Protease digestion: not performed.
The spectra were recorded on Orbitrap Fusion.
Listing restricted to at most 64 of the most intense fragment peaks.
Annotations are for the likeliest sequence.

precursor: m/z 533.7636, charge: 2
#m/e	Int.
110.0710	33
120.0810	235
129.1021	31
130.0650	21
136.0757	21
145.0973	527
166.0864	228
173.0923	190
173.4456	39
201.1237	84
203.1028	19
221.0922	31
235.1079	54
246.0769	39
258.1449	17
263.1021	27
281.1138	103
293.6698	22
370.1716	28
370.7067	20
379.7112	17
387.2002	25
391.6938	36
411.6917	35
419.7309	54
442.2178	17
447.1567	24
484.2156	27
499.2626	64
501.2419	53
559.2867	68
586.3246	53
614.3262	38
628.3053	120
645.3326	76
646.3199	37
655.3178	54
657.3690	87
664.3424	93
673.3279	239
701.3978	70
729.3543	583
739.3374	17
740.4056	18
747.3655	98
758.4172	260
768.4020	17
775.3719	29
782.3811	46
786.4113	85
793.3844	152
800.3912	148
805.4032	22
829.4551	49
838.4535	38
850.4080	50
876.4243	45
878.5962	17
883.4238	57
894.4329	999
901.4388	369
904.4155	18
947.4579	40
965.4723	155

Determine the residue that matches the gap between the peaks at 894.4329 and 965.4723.
The interval measures 71.0394 and matches alanine (A), residue mass 71.0371.

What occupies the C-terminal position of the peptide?
Phenylalanine, F.

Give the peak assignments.
120.0810 is Imm-F | 145.0973 is a2 | 166.0864 is y1 | 173.0923 is b2 | 263.1021 is y2-H2O | 281.1138 is y2 | 387.2002 is internal TER | 442.2178 is b8-H2O 2+ | 499.2626 is internal RNID | 501.2419 is internal TERN | 559.2867 is b5 | 645.3326 is a6 | 655.3178 is b6-H2O | 664.3424 is y5 | 673.3279 is b6 | 758.4172 is a7 | 768.4020 is b7-H2O | 775.3719 is y6-H2O | 786.4113 is b7 | 793.3844 is y6 | 876.4243 is y7-H2O | 883.4238 is b8-H2O | 894.4329 is y7 | 901.4388 is b8 | 947.4579 is y8-H2O | 965.4723 is y8

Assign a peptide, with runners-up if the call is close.
1. TATERNIDF [high]

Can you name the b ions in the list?
b2, b5, b6, b7 and b8.

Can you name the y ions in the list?
y1, y2, y5, y6, y7 and y8.

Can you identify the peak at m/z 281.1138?
m/z 281.1138 is assigned as y2, that is, the last 2 residues (DF), charge 1+.

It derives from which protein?
Bridge-like lipid transfer protein family member 1 (BLTP1, Q2LD37), residues 3783 to 3791.